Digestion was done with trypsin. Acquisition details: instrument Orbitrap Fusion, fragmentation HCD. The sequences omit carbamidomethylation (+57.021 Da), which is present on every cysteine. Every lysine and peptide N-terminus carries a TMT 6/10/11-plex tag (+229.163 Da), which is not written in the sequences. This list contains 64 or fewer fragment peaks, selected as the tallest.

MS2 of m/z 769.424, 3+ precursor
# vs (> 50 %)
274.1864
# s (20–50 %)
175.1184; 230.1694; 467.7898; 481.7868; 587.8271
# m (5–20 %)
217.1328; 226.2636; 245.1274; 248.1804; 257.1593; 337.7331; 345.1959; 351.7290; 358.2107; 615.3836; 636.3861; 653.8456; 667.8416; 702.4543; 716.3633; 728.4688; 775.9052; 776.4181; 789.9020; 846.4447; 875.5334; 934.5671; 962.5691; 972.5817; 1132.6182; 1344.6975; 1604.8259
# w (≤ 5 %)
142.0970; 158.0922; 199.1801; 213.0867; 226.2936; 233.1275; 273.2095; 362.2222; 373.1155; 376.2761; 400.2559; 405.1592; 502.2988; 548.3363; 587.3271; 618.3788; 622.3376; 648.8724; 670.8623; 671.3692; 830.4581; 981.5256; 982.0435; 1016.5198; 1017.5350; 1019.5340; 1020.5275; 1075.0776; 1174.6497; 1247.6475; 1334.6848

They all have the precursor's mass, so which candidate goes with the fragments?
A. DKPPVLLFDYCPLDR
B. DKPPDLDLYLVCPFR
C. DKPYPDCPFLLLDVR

C, namely DKPYPDCPFLLLDVR.

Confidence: 0.99
Peak identities:
y(1)+ +R 175.1184
y(2)+ +V 274.1864
y(4)+ +LD 502.2988
y(5)+ +L 615.3836
y(6)+ +L 728.4688
y(7)+ +F 875.5334
y(8)+ +P 972.5817
y(9)+ +C 1132.6182
y(10)+ +D 1247.6475
y(11)+ +P 1344.6975
y(13)+ +PY 1604.8259
y(14)++ +K 981.5256
b(1)+ +D 345.1959
b(2)+ +K 702.4543
b(2)++ 351.7290
b(3)++ +P 400.2559
b(4)+ +Y 962.5691
b(4)++ 481.7868
b(6)+ +PD 1174.6497
b(6)++ 587.8271
b(7)+ +C 1334.6848
b(7)++ 667.8416
b(8)++ +P 716.3633
b(9)++ +F 789.9020
b(10)++ +L 846.4447
y(1)-NH3+ 158.0922
y(2)-NH3+ 257.1593
a(4)+ 934.5671
int(PD) 213.0867
int(PF-CO) 217.1328
int(PF) 245.1274
int(PFL) 358.2107
int(PDC) 373.1155
int(CPF) 405.1592
int(KPY) 618.3788
intact tag 230.1694